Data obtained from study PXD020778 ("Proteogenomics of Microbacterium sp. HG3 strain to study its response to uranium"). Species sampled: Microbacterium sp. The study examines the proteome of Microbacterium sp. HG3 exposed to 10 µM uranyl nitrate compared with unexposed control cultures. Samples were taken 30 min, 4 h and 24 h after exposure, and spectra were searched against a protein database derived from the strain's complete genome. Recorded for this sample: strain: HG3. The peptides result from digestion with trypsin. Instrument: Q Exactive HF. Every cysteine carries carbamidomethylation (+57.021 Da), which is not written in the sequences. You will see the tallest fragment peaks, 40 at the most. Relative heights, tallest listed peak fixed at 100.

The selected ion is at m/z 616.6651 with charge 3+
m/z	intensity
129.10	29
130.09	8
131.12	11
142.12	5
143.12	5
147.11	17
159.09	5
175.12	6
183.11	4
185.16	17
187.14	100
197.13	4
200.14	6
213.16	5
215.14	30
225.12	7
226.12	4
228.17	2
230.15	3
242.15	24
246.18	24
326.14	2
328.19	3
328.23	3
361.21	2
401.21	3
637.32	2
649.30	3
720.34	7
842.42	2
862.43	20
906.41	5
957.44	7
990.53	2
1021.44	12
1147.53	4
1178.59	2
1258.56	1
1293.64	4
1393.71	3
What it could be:
1) TILQVDSTKPQFEDVK | firm, 99%
Elemental formula: C82H134N20O28 | Calculated monoisotopic mass: 1846.9676 Da | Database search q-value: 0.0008 | Termini: one end was not made by the enzyme | Residues whose order the peaks leave open: T1-I2, Q4-V5, S7-T8, P10-Q11, F12-E13
Peak assignments: 147.11 [y1], 246.18 [y2], 361.21 [y3], 637.32 [y5], 862.43 [y7], 990.53 [y8], 1178.59 [y10], 1293.64 [y11], 215.14 [b2], 328.23 [b3], 129.10 [y1-H2O], 130.09 [y1-NH3], 228.17 [y2-H2O], 197.13 [b2-H2O], 187.14 [a2], 226.12 [internal PQ], 230.15 [internal TK], 242.15 [internal LQ]